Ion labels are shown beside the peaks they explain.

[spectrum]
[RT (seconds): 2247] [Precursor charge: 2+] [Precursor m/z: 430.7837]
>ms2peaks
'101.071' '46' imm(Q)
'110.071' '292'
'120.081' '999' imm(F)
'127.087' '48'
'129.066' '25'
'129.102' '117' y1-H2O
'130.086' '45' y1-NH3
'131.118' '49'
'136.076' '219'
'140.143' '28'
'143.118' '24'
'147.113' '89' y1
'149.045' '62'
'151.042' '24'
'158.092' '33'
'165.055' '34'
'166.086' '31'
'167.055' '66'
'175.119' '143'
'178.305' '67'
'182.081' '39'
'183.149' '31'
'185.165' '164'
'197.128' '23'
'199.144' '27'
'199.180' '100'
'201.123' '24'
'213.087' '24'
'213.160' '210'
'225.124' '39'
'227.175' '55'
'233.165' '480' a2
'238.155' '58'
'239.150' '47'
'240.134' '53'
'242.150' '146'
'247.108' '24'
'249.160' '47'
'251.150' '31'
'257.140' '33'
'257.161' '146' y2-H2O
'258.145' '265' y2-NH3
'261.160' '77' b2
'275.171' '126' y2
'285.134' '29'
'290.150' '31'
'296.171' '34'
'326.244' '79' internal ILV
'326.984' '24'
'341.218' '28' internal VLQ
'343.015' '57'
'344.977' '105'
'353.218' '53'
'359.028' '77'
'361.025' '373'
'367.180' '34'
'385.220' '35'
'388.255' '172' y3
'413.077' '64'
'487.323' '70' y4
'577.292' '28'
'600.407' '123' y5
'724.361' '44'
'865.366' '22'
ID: FILVLQK (prob. 0.99)
Molecular formula: C43H73N9O9; Theoretical neutral mass: 859.5531 Da; Bonds covered: 5 of 6; Source protein: Dumpy (O3P69_017261, A0AAW0TUY6); Position in protein: 7432-7438; Precursor neutral mass: 859.553 Da; Order not shown by the fragments: F1-I2

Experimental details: The sample derives from Scylla paramamosain. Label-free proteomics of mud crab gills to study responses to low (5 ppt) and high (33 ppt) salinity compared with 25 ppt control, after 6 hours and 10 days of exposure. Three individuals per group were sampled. Proteins were subjected to digestion with trypsin. The fragmentation method was HCD, and the measurements were made on Orbitrap Fusion Lumos.